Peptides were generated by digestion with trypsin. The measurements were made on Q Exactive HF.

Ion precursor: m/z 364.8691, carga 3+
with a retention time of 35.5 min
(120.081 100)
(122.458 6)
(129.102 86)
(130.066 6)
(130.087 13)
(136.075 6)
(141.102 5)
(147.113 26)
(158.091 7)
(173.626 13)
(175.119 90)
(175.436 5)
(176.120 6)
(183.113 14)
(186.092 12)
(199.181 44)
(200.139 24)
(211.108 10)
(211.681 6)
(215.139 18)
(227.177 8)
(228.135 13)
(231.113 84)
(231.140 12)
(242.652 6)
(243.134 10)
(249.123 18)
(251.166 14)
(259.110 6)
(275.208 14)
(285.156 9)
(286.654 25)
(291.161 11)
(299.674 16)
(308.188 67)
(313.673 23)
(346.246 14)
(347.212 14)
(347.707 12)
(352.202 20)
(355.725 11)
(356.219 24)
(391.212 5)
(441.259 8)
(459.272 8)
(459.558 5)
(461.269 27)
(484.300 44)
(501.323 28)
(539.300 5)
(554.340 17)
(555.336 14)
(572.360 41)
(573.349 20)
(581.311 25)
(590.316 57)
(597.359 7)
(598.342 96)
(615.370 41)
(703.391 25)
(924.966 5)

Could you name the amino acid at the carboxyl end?
Lysine, symbol K.

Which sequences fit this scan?
EFLLEDAKK (0.99)

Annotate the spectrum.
{"147.113": "y1", "275.208": "y2", "346.246": "y3", "173.626": "y3(2+)", "461.269": "y4", "231.140": "y4(2+)", "590.316": "y5", "703.391": "y6", "352.202": "y6(2+)", "129.102": "y1-18", "130.087": "y1-17", "286.654": "y5-18(2+)", "259.110": "b2-18", "249.123": "a2", "356.219": "int LLE", "120.081": "Imm-F"}